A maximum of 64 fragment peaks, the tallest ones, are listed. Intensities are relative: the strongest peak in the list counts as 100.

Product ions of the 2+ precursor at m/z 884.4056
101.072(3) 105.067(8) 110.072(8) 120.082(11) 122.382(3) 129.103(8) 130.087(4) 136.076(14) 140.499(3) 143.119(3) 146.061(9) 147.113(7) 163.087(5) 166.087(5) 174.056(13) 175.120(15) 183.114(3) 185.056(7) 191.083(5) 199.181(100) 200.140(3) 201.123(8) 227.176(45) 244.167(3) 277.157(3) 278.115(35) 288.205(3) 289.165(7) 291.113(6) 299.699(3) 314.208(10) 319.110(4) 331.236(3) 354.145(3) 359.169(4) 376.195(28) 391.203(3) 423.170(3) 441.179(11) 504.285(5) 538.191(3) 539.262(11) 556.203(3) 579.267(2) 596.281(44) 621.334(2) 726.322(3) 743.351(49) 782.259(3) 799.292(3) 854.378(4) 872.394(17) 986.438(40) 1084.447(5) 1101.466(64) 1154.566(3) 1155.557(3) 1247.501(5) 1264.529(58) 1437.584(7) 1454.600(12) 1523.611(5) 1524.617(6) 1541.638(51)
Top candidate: LISW[Trp->Kynurenin]YDNEFGYSNR - good
Elemental formula: C80H110N20O26 | Calculated mass: 1766.7900 Da | Precursor error: +3.7 ppm | Organism: Homo sapiens | Residues whose order the peaks leave open: none
Peaks accounted for:
101.072(3)[n/a] 105.067(8)[n/a] 110.072(8)[n/a] 120.082(11)[Imm-F] 122.382(3)[n/a] 129.103(8)[n/a] 130.087(4)[n/a] 136.076(14)[Imm-Y] 140.499(3)[n/a] 143.119(3)[n/a] 146.061(9)[n/a] 147.113(7)[n/a] 163.087(5)[n/a] 166.087(5)[n/a] 174.056(13)[n/a] 175.120(15)[y1] 183.114(3)[internal IS-H2O] 185.056(7)[n/a] 191.083(5)[n/a] 199.181(100)[a2] 200.140(3)[n/a] 201.123(8)[internal IS] 227.176(45)[b2] 244.167(3)[n/a] 277.157(3)[n/a] 278.115(35)[internal SW[Trp->Kynurenin]] 288.205(3)[n/a] 289.165(7)[y2] 291.113(6)[n/a] 299.699(3)[n/a] 314.208(10)[b3] 319.110(4)[n/a] 331.236(3)[n/a] 354.145(3)[internal W[Trp->Kynurenin]Y] 359.169(4)[y3-NH3] 376.195(28)[y3] 391.203(3)[n/a] 423.170(3)[internal SW[Trp->Kynurenin]Y-H2O] 441.179(11)[internal SW[Trp->Kynurenin]Y] 504.285(5)[b4] 538.191(3)[n/a] 539.262(11)[y4] 556.203(3)[internal SW[Trp->Kynurenin]YD] 579.267(2)[n/a] 596.281(44)[y5] 621.334(2)[n/a] 726.322(3)[y6-NH3] 743.351(49)[y6] 782.259(3)[n/a] 799.292(3)[n/a] 854.378(4)[y7-H2O] 872.394(17)[y7] 986.438(40)[y8] 1084.447(5)[y9-NH3] 1101.466(64)[y9] 1154.566(3)[n/a] 1155.557(3)[n/a] 1247.501(5)[y10-NH3] 1264.529(58)[y10] 1437.584(7)[y11-NH3] 1454.600(12)[y11] 1523.611(5)[n/a] 1524.617(6)[y12-NH3] 1541.638(51)[y12]

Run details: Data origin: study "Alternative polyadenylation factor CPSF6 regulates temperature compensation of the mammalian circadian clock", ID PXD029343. Sample: Homo sapiens. Sample conditions: strain: U-2 OS; material: cells. Proteins were cut into peptides with trypsin. Data were collected with HCD fragmentation on Q Exactive HF.